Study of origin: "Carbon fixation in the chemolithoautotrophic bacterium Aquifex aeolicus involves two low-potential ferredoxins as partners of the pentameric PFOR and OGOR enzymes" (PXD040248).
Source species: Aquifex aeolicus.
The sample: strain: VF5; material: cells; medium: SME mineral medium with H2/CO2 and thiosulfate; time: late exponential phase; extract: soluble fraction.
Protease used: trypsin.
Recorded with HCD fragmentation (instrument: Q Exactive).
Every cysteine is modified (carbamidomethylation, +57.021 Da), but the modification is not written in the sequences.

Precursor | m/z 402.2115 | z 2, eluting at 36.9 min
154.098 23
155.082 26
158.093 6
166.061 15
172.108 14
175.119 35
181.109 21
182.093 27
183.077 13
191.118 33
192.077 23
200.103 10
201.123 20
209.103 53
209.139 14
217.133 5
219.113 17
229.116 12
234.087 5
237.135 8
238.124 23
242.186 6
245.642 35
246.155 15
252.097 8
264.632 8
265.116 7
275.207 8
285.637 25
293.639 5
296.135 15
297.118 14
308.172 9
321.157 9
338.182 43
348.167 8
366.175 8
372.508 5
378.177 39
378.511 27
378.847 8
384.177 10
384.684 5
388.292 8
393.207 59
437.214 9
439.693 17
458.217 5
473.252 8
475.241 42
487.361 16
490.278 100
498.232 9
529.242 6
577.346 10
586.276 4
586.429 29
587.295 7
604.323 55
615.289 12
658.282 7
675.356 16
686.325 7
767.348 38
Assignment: QANPFAR [99%]
Molecular formula: C35H54N12O10
Calculated monoisotopic mass: 802.4086 Da
Precursor mass error: -0.2 ppm
Bond coverage: 5 of 6
Protein: Glutamate synthase [NADPH] large chain (gltB, O67512)
Location: 1004-1010
Stretches of unproven order: P4-F5
Assignments:
154.098 23 ?
155.082 26 ?
158.093 6 y1-NH3
166.061 15 ?
172.108 14 a2
175.119 35 y1
181.109 21 ?
182.093 27 b2-H2O
183.077 13 b2-NH3
191.118 33 ?
192.077 23 ?
200.103 10 b2
201.123 20 ?
209.103 53 ?
209.139 14 ?
217.133 5 ?
219.113 17 ?
229.116 12 ?
234.087 5 ?
237.135 8 ?
238.124 23 ?
242.186 6 ?
245.642 35 y4++
246.155 15 y2
252.097 8 ?
264.632 8 ?
265.116 7 ?
275.207 8 ?
285.637 25 ?
293.639 5 ?
296.135 15 b3-H2O
297.118 14 b3-NH3
308.172 9 ?
321.157 9 ?
338.182 43 y6++
348.167 8 ?
366.175 8 ?
372.508 5 ?
378.177 39 ?
378.511 27 ?
378.847 8 ?
384.177 10 ?
384.684 5 ?
388.292 8 ?
393.207 59 parent-H2O++
437.214 9 ?
439.693 17 ?
458.217 5 ?
473.252 8 y4-NH3
475.241 42 ?
487.361 16 ?
490.278 100 y4
498.232 9 ?
529.242 6 ?
577.346 10 ?
586.276 4 ?
586.429 29 ?
587.295 7 y5-NH3
604.323 55 y5
615.289 12 ?
658.282 7 ?
675.356 16 y6
686.325 7 ?
767.348 38 ?